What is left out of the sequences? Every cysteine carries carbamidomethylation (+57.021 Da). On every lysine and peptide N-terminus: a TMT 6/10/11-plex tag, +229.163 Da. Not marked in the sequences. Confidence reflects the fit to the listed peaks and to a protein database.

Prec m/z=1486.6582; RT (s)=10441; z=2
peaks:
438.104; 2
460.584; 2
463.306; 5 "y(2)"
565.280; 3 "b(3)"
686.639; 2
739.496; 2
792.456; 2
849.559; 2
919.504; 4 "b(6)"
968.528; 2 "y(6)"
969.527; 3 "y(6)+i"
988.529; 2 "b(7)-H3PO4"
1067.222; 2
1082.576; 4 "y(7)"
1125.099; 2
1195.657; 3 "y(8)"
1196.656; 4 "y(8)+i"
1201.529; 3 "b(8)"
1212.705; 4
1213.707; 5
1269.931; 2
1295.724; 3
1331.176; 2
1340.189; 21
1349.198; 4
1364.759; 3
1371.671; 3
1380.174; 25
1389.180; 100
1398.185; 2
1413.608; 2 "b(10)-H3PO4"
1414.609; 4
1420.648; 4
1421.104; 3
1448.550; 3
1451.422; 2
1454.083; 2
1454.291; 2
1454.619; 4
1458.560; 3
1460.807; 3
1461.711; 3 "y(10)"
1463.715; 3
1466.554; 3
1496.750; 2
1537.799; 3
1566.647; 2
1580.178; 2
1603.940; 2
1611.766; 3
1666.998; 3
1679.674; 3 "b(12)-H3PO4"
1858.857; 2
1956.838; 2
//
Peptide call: YGDIIQS(ph)DT(ph)ES(ph)VLNNIYDSK [0.90]
Formula: C114[13C]8H195N26[15N]2O51P3; Calculated monoisotopic mass: 2971.2948 Da; Precursor error: +2.4 ppm; Cleavages seen: 8 of 19; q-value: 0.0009; From protein: Ribonuclease, putative (PF3D7_0615400, C6KSZ5); Measured neutral mass: 2971.302 Da; Residues whose order the peaks leave open: Y1-D3, I4-Q6, S7-D8, T9-E10, S11-V12, N15-D18, S19-K20

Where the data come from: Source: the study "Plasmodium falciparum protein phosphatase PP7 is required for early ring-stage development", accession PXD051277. Sampled organism(s): Plasmodium falciparum 3D7. Sample details: strain: 3D7 DiCre PP7-HA:loxP; material: schizonts (saponin-lysed parasite pellet); medium: RPMI 1640 with Albumax II in human erythrocytes; extract: SMOAC phosphopeptide enrichment, basic reversed-phase fractionation; tmt channels: vehicle (DMSO) vs rapamycin-induced PP7 disruption, 5 each; fraction: fraction 4. Digestion protease: trypsin. Spectra were recorded on Orbitrap Eclipse using CID fragmentation.